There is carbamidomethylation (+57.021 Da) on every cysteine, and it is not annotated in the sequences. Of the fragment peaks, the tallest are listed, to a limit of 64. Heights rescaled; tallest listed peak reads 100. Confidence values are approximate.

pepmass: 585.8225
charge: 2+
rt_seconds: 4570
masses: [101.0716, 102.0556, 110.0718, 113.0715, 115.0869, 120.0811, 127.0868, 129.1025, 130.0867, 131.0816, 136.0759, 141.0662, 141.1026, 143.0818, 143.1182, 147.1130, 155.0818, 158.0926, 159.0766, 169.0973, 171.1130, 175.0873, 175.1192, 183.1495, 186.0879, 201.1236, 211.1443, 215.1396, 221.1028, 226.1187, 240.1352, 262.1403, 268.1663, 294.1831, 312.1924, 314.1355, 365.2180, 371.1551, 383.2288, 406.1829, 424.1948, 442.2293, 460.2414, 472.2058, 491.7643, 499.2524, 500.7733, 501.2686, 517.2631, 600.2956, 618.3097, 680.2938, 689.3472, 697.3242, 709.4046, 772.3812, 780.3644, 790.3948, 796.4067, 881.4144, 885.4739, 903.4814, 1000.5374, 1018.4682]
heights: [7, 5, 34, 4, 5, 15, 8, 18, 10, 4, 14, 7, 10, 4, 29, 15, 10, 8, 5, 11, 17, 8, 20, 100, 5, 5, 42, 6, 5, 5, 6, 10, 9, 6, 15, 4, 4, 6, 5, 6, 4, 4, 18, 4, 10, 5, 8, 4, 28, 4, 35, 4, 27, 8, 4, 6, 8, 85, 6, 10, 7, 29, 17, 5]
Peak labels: 147.1130 = y1; 262.1403 = y2; 460.2414 = y4; 517.2631 = y5; 618.3097 = y6; 689.3472 = y7; 790.3948 = y8; 903.4814 = y9; 1000.5374 = y10; 500.7733 = y10 2+; 171.1130 = b2; 268.1663 = b3; 129.1025 = y1-H2O; 130.0867 = y1-NH3; 442.2293 = y4-H2O; 499.2524 = y5-H2O; 600.2956 = y6-H2O; 772.3812 = y8-H2O; 885.4739 = y9-H2O; 491.7643 = y10-H2O 2+; 143.1182 = a2; 127.0868 = int GP-CO; 131.0816 = int TG-CO; 141.0662 = int TG-H2O; 141.1026 = int AP-CO; 155.0818 = int GP; 159.0766 = int TG; 169.0973 = int AP; 183.1495 = int PL-CO; 211.1443 = int PL; 215.1396 = int LT; 294.1831 = int PLT-H2O; 312.1924 = int PLT; 314.1355 = int PTD; 371.1551 = int GPTD; 383.2288 = int APLT
Peptide: VAPLTATGPTDK - secure, 99%
Molecular formula: C51H87N13O18; Share of listed intensity explained: 74%; Bonds covered: 9 of 11; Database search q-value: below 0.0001; Organism: Bordetella bronchiseptica; Order not shown by the fragments: V1-A2, P9-T10

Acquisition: The sample under study is from Bordetella bronchiseptica. Sample details: material: cells; medium: Stainer-Scholte medium. The enzyme used for digestion was trypsin. Measured on Q Exactive.